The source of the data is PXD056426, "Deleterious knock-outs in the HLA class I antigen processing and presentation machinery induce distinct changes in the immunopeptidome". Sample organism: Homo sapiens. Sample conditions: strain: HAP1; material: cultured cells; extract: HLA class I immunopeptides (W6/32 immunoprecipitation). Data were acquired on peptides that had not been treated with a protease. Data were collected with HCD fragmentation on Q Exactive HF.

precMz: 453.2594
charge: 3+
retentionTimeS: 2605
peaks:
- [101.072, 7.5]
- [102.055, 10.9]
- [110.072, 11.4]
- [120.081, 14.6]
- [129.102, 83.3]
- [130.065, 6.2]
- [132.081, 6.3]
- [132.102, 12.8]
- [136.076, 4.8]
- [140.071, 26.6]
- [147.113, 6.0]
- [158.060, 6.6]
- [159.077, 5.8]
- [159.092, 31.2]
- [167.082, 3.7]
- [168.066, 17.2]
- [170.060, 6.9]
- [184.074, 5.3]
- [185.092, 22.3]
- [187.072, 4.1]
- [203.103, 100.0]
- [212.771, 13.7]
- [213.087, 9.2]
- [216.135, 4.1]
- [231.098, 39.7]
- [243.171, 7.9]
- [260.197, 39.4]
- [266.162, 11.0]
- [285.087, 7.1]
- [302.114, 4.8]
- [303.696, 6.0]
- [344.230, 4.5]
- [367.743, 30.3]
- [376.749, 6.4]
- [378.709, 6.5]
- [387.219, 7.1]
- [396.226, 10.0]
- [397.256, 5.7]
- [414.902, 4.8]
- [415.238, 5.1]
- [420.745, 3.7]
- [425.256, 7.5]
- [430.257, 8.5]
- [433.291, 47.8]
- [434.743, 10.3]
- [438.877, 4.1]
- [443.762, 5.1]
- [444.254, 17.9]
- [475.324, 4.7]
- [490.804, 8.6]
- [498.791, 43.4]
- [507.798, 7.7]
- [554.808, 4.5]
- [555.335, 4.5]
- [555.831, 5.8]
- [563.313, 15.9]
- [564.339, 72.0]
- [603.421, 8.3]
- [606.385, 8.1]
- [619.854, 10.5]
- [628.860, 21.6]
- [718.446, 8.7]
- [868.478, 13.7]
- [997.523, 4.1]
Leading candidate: TEFDARKLHKL
Assignment confidence: 99%
Modifications: none | Molecular formula: C61H100N18O17 | Calculated monoisotopic mass: 1356.7514 Da | Matched intensity: 46% | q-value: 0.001 | Order not shown by the fragments: A5-L8
Peak identities:
- 132.102: y1
- 260.197: y2
- 397.256: y3
- 433.291: y7++
- 490.804: y8++
- 564.339: y9++
- 628.860: y10++
- 231.098: b2
- 243.171: y2-NH3
- 555.335: y9-H2O++
- 619.854: y10-H2O++
- 213.087: b2-H2O
- 203.103: a2
- 159.077: internal-DA-CO
- 187.072: internal-DA
- 266.162: internal-HK
- 102.055: immonium E
- 110.072: immonium H
- 120.081: immonium F
- 555.831: y9-H2O++ iso1